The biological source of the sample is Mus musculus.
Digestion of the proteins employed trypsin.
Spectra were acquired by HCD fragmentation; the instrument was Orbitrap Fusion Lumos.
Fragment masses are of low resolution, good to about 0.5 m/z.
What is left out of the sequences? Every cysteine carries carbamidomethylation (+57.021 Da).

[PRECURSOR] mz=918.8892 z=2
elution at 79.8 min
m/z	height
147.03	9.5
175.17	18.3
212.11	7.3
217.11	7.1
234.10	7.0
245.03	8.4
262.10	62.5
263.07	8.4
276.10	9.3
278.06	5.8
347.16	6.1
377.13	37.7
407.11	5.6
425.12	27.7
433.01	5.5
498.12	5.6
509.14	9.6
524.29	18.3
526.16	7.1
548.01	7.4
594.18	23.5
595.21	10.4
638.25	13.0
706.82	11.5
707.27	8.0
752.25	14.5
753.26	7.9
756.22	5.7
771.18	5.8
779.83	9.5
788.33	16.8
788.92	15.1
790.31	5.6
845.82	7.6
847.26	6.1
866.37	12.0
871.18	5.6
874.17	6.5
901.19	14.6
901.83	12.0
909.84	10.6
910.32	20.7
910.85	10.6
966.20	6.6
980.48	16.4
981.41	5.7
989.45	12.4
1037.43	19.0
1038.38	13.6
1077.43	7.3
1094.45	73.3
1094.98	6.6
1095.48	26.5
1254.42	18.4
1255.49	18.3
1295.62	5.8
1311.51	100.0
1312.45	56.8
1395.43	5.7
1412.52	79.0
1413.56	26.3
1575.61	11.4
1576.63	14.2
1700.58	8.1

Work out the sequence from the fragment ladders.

At charge 2+, a precursor m/z of 918.8892 gives a neutral mass of 1835.764 Da.

The y-ion series, read from the C-terminus, with a start of 19.018 (water plus a proton):
y1 175.17: +156.15 = R
y2 276.10: +100.93 = T
y3 377.13: +101.03 = T
y4 524.29: +147.16 = F
y5 638.25: +113.96 = N
y6 752.25: +114.00 = N
y7 866.37: +114.12 = N
y8 980.48: +114.11 = N
y9 1037.43: +56.95 = G
y10 1094.45: +57.02 = G
y11 1254.42: +159.97 = C(+57.02)
y12 1311.51: +57.09 = G
y13 1412.52: +101.01 = T
y14 1575.61: +163.09 = Y
Final y -> MH+: 261.16 = a gap, perhaps C(+57.02) + T, or F + N, or M(+15.99) + N

b ladder from the N-terminus, baseline proton = 1.007:
b2 262.10: +261.09 = a gap, perhaps C(+57.02) + T, or F + N, or M(+15.99) + N
b3 425.12: +163.02 = Y
b4 526.16: +101.04 = T

These steps get as far as [gap 261.09]YTGCGGNNNNFTTR, leaving the gaps open.

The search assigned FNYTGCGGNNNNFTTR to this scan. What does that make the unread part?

261.09 = FN (calculated 261.111)
The whole peptide comes to 1835.765 Da, against 1835.764 measured.

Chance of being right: 99%
Assignments: y1+ (175.17) | y2+ (276.10) | y3+ (377.13) | y4+ (524.29) | y5+ (638.25) | y6+ (752.25) | y7+ (866.37) | y8+ (980.48) | y9+ (1037.43) | y10+ (1094.45) | y11+ (1254.42) | y12+ (1311.51) | y13+ (1412.52) | y13++ (706.82) | y14+ (1575.61) | y14++ (788.33) | y15++ (845.82) | b2+ (262.10) | b3+ (425.12) | b4+ (526.16) | y10-NH3+ (1077.43) | y13-NH3+ (1395.43) | b2-NH3+ (245.03) | b3-H2O+ (407.11) | b4-NH3+ (509.14) | a2+ (234.10) | a4+ (498.12) | precursor-H2O++ (909.84) | precursor-NH3++ (910.85) | y6+ isotope (753.26) | y8+ isotope (981.41) | y9+ isotope (1038.38) | y11+ isotope (1255.49) | y12+ isotope (1312.45) | y13+ isotope (1413.56)